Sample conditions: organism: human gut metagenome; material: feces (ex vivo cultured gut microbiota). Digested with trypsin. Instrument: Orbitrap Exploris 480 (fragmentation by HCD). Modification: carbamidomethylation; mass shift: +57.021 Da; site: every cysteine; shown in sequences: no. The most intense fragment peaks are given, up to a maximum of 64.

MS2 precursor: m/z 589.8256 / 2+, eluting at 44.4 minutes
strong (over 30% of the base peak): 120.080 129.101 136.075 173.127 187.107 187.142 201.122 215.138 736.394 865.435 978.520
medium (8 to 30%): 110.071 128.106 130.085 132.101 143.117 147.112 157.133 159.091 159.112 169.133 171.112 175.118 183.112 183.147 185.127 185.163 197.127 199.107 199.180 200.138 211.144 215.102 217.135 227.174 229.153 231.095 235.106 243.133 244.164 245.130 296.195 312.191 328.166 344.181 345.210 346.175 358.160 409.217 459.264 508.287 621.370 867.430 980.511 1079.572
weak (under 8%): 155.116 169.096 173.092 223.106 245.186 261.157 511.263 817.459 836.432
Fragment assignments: {"136.075": "immonium Y", "173.127": "a2", "175.118": "y1", "183.112": "b2-H2O", "201.122": "b2", "296.195": "b3-H2O", "344.181": "int(TIE)", "358.160": "int(IED)", "409.217": "y3", "508.287": "y4", "621.370": "y5", "736.394": "y6", "865.435": "y7", "978.520": "y8", "1079.572": "y9"}
Peptide: VTIEDLVAYR 0.99
Share of listed intensity explained: 36%
Backbone bonds with an ion: 8 of 9
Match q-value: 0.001
Measured neutral mass: 1177.637 Da
Termini: one end was not made by the enzyme
Residues the ladder does not order: A8-Y9